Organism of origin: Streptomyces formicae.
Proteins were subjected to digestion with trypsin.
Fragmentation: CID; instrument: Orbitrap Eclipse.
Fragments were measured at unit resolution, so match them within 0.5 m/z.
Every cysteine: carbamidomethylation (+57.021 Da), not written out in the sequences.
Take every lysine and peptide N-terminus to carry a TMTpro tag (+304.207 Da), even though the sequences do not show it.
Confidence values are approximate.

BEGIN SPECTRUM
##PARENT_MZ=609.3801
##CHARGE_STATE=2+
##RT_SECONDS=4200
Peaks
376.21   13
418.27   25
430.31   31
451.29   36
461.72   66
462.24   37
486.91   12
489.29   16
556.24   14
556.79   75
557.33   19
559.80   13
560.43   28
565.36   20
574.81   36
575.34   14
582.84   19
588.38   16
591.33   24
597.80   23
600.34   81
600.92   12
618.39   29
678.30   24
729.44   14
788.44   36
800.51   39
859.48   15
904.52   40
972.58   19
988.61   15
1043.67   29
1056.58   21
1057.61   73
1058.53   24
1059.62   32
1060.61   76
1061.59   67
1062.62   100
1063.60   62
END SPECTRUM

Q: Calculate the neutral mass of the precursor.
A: Subtract 1.00728 from the m/z and multiply the result by 2: 1216.746 Da.

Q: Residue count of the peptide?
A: Residues: 9.

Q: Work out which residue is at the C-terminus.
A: That is arginine (R).

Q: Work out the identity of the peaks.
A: y4 = 430.31 | y7 +AVE = 729.44 | b1 +A = 376.21 | b2 +L = 489.29 | b3 +A = 560.43 | b5 +VE = 788.44 | b7 +LA = 972.58 | b8 +A = 1043.67 | precursor-H2O(2+) = 600.34

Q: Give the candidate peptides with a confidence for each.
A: ALAVELAAR
Confidence: 99%

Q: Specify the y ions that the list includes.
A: y4 and y7.

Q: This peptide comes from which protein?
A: SpoIIE family protein phosphatase (J4032_05820, A0ABY3WG01), residues 451 to 459; the same sequence is also encoded elsewhere (other genes: 1).

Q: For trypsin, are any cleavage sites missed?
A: None present.

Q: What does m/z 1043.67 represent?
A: m/z 1043.67 = b8; the first 8 residues (ALAVELAA), charge 1+.